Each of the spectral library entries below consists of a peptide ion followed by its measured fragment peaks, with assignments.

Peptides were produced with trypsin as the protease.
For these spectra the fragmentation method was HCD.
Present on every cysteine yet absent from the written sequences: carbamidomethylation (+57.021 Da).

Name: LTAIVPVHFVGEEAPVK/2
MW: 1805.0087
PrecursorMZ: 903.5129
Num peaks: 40
147.11 72 y1
159.11 106
178.31 67
178.32 64
187.11 125
197.13 64 b2-H2O
268.17 231 b3-H2O
286.18 178 b3
343.23 117 y3
367.23 62
371.26 188 a4
385.24 125 internal TAIV
399.26 214 b4
414.27 60 y4
496.28 45
498.33 52 b5
556.79 97 y10 2+
624.33 47
654.85 212 y12 2+
696.34 45
704.38 106 y13 2+
729.38 75 y7
761.39 70
809.90 44
810.40 52
828.45 57 y8
874.48 69
895.43 73
966.47 178
975.51 122 y9
1076.54 169
1112.57 124 y10
1147.57 238
1162.59 46
1308.69 999 y12
1333.65 66
1390.67 115
1407.76 162 y13
1463.79 84 b14
1505.70 124
ID confidence: confident, 99%

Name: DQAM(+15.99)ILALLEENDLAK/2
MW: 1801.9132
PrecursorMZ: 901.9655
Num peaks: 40
171.11 29
178.32 83
178.32 50
243.13 32
244.09 42 b2
270.18 46
300.15 54 internal DLA
315.13 57 b3
395.10 220
399.22 37
416.26 28
451.16 105
454.27 28
462.16 82 b4
551.32 40
553.30 35
575.25 41 b5
600.38 29
613.30 28
684.34 42
689.34 28 y6
702.35 31
763.44 80
818.39 62 y7
876.53 36
931.47 92 y8
944.49 33
1044.56 103 y9
1084.61 28
1101.64 999
1115.59 119 y10
1172.68 267
1228.68 130 y11
1231.62 32
1273.72 280
1332.67 42
1341.76 45 y12
1404.76 149
1502.78 28
1533.80 47
ID confidence: confident, 99%

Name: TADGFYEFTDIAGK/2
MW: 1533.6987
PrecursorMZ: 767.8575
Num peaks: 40
129.10 123 y1-H2O
136.08 125 imm Y
145.10 512 a2
147.11 141 y1
173.09 365 b2
199.18 143
204.13 165 y2
270.18 143
275.14 106
275.17 292 y3
288.12 184 b3
320.12 131 internal DGF
341.22 266
345.14 120 b4
388.26 182 y4
412.26 241
464.21 181
474.20 167 b5-H2O
503.28 126 y5
505.25 136
604.33 222 y6
656.26 96
669.37 204
689.37 110
745.91 234
751.40 457 y7
758.90 106
871.43 237
872.43 254
880.44 595 y8
913.50 133
977.50 204
1008.48 246
1009.49 448
1043.50 999 y9
1122.57 153
1190.57 159 y10
1193.61 126
1247.59 279 y11
1362.62 390 y12
ID confidence: confident, 99%

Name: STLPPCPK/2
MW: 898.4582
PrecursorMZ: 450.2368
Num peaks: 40
110.07 47
116.07 24
129.10 71 y1-H2O
136.08 104
143.08 23
147.11 38 y1
157.13 96
161.09 31 a2
171.08 35 b2-H2O
175.12 122
178.31 32
178.32 59
181.10 22
185.13 44
185.16 478
189.09 60 b2
213.16 191
229.13 30
244.17 37 y2
284.16 46 b3-H2O
286.15 42
299.65 86 y5 2+
331.13 43
355.14 37
377.09 35
395.10 84
402.25 23
404.20 23 y3
433.22 37
501.25 113 y4
503.29 259
585.34 22
598.30 358 y5
618.32 233
671.35 31
672.33 22
689.36 999
711.38 45 y6
714.38 42
802.44 238
ID confidence: confident, 99%